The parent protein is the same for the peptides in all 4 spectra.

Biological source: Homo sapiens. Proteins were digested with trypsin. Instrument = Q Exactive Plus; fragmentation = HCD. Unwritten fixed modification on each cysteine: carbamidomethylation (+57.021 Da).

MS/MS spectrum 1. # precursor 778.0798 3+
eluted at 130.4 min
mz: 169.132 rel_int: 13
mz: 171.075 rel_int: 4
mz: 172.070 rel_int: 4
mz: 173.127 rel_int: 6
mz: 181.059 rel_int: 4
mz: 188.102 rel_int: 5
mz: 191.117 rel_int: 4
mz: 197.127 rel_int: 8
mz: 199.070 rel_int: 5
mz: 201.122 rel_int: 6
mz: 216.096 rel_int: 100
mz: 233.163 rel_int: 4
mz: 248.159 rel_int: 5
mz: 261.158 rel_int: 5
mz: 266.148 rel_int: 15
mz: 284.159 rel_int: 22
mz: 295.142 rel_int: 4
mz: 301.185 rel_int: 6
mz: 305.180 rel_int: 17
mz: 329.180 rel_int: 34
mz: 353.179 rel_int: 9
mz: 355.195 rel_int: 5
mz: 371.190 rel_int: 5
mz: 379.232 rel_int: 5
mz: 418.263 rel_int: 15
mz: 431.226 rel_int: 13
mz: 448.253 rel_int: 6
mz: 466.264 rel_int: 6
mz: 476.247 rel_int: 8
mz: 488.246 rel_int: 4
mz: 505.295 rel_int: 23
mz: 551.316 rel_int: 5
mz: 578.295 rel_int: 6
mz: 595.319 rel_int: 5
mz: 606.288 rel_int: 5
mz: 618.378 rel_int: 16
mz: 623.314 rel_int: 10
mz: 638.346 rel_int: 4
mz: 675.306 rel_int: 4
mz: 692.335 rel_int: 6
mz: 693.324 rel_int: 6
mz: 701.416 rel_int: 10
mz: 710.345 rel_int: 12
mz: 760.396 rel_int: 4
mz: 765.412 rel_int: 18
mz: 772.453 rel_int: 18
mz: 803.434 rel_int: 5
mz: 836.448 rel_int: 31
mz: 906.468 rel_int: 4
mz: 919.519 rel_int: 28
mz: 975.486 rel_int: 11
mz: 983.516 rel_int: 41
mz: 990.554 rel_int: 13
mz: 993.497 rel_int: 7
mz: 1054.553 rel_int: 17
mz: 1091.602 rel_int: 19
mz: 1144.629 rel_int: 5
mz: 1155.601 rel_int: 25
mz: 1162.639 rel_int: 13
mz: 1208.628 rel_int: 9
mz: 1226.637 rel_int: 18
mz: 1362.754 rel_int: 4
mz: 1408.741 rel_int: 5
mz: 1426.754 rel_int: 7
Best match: TNIFFSPVSIATAFAM[Oxidation]LSLGTK (99%)
Peak labels:
169.132  internal PV-CO
188.102  a2
197.127  internal PV
199.070  b2-NH3
201.122  y4-NH3 2+
216.096  b2
233.163  internal IF-CO
248.159  y2
261.158  internal IF
266.148  internal SPV-H2O
284.159  internal SPV
295.142  internal FF
301.185  a3
305.180  y3
329.180  b3
371.190  internal SPVS
418.263  y4
431.226  internal FSPV
448.253  a4
476.247  b4
505.295  y5
595.319  a5
606.288  b5-NH3
618.378  y6
623.314  b5
692.335  b6-H2O
693.324  b6-NH3
701.416  y7-CH4SO
710.345  b6
765.412  y7
772.453  y8-CH4SO
836.448  y8
906.468  b8
919.519  y9-CH4SO
975.486  b9-H2O
983.516  y9
990.554  y10-CH4SO
993.497  b9
1054.553  y10
1091.602  y11-CH4SO
1155.601  y11
1162.639  y12-CH4SO
1208.628  y12-H2O
1226.637  y12
1362.754  y14-CH4SO
1408.741  y14-H2O
1426.754  y14

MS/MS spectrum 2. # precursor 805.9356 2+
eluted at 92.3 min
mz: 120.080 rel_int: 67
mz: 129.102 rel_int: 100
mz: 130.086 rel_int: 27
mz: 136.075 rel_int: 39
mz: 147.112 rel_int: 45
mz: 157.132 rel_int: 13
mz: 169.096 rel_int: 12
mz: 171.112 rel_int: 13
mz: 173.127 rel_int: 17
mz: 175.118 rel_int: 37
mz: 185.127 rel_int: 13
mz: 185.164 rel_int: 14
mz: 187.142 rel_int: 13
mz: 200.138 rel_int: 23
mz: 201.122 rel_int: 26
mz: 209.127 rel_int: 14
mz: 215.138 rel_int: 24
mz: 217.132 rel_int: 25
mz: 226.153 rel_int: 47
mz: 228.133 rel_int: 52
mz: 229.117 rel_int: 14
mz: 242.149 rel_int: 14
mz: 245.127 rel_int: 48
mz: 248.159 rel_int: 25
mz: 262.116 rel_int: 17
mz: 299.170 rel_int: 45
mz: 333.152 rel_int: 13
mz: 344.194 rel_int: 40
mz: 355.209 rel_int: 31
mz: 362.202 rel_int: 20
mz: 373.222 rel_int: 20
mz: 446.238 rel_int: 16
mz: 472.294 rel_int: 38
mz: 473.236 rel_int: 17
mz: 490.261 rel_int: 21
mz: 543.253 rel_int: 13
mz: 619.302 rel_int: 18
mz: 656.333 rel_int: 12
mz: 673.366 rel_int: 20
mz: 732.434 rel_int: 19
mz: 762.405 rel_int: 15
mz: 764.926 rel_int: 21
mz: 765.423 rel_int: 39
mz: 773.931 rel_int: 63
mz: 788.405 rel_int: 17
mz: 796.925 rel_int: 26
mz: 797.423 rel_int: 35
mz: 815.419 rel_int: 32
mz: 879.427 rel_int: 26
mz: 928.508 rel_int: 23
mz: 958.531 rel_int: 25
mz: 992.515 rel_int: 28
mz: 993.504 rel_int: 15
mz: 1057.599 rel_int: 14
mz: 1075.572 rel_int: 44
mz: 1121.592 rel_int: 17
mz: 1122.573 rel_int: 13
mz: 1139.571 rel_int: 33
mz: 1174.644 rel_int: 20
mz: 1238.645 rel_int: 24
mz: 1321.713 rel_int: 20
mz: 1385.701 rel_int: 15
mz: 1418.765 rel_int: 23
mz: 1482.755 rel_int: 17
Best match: KPFVFLM[Oxidation]IEQNTK (99%)
Peak labels:
120.080  F immonium
129.102  y1-H2O
130.086  y1-NH3
147.112  y1
209.127  b2-NH3
217.132  internal PF-CO
226.153  b2
245.127  internal PF
248.159  y2
344.194  y3-H2O
355.209  b3-H2O
362.202  y3
373.222  b3
472.294  b4
473.236  y4-NH3
490.261  y4
619.302  y5
732.434  b6
773.931  precursor-CH4SO 2+
796.925  precursor-H2O 2+
797.423  precursor-NH3 2+
815.419  y7-CH4SO
879.427  y7
928.508  y8-CH4SO
992.515  y8
1057.599  b9-CH4SO
1075.572  y9-CH4SO
1121.592  b9
1139.571  y9
1174.644  y10-CH4SO
1238.645  y10
1321.713  y11-CH4SO
1385.701  y11
1418.765  y12-CH4SO
1482.755  y12

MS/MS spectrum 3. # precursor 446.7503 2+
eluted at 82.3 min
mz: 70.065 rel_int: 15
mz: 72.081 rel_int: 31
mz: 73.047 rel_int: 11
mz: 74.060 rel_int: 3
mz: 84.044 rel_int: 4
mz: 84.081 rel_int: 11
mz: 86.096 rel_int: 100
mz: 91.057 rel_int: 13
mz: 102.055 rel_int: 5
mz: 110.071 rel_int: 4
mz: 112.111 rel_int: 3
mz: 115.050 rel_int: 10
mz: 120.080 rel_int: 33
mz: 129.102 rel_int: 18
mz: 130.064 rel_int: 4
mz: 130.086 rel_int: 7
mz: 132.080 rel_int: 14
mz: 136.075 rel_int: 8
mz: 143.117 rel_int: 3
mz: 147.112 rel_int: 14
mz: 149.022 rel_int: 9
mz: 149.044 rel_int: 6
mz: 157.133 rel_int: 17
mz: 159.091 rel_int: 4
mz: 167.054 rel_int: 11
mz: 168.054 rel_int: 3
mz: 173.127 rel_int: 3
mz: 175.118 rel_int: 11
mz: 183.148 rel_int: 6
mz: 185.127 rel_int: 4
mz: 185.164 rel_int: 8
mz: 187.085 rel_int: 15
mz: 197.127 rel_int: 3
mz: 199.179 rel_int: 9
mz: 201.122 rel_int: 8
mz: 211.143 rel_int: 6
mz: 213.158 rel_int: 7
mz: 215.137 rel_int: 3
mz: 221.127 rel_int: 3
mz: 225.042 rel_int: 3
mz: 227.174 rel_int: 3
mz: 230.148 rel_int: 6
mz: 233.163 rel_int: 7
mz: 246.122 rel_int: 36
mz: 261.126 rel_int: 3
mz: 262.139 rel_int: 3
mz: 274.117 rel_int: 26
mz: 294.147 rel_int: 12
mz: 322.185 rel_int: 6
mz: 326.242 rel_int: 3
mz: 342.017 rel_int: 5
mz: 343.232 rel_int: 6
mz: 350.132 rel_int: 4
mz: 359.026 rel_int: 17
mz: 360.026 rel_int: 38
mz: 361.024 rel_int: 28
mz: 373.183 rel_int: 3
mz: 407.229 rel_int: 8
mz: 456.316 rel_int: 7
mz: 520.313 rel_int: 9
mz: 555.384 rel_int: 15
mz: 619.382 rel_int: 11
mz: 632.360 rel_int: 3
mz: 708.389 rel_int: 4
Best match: SWVLLM[Oxidation]K (99%)
Peak labels:
72.081  V immonium
84.081  K-NH3 immonium
86.096  L/I immonium
129.102  y1-H2O
130.086  y1-NH3
147.112  y1
159.091  W immonium
230.148  y2-CH4SO
246.122  a2
274.117  b2
294.147  y2
326.242  internal VLL
343.232  y3-CH4SO
373.183  b3
407.229  y3
456.316  y4-CH4SO
520.313  y4
555.384  y5-CH4SO
619.382  y5

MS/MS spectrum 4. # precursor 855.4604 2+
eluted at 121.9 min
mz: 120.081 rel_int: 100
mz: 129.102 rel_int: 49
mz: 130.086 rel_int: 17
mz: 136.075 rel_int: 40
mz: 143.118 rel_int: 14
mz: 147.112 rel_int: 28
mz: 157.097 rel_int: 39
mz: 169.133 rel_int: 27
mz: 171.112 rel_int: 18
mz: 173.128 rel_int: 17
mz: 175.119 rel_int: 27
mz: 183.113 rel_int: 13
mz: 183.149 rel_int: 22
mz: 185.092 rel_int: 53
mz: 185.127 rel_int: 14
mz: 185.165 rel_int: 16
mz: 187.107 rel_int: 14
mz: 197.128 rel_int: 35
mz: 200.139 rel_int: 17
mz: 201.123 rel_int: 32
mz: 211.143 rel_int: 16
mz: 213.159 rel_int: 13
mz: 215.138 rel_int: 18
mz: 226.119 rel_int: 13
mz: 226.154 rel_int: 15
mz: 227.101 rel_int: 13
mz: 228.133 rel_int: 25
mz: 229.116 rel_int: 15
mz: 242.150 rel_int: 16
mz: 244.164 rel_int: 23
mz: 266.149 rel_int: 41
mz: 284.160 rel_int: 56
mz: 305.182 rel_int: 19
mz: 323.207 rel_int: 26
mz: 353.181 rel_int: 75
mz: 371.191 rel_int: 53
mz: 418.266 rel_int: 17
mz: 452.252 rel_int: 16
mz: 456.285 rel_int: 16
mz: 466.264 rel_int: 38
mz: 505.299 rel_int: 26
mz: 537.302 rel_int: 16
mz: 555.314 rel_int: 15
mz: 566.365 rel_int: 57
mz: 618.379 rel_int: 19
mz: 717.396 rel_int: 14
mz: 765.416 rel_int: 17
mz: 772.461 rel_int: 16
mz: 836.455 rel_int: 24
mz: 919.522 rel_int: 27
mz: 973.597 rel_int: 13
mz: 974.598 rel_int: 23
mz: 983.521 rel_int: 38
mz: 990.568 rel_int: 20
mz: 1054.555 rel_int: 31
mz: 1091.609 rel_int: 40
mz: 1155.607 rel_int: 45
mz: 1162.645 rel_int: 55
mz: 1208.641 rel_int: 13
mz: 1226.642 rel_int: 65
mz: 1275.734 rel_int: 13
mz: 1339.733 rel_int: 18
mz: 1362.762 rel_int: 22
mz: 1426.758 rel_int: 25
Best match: SPVSIATAFAM[Oxidation]LSLGTK (99%)
Peak labels:
120.081  F immonium
129.102  y1-H2O
130.086  y1-NH3
143.118  internal LG-CO
147.112  y1
157.097  a2
169.133  internal PV-CO
171.112  internal LG
173.128  internal SI-CO
183.113  internal SI-H2O
185.092  b2
185.127  internal IA
187.107  internal VS
197.128  internal PV
201.123  internal SI
266.149  b3-H2O
284.160  b3
305.182  y3
353.181  b4-H2O
371.191  b4
418.266  y4
466.264  b5-H2O
505.299  y5
537.302  b6-H2O
555.314  b6
618.379  y6
765.416  y7
836.455  y8
919.522  y9-CH4SO
983.521  y9
1054.555  y10
1091.609  y11-CH4SO
1155.607  y11
1162.645  y12-CH4SO
1208.641  y12-H2O
1226.642  y12
1275.734  y13-CH4SO
1339.733  y13
1362.762  y14-CH4SO
1426.758  y14

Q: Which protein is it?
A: Alpha-1-antitrypsin (SERPINA1, P01009).

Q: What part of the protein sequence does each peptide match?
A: TNIFFSPVSIATAFAMLSLGTK (72-93), SPVSIATAFAMLSLGTK (77-93), SWVLLMK (261-267), KPFVFLMIEQNTK (392-404).

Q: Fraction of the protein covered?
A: Coverage by residue: 42 of 418 (10%).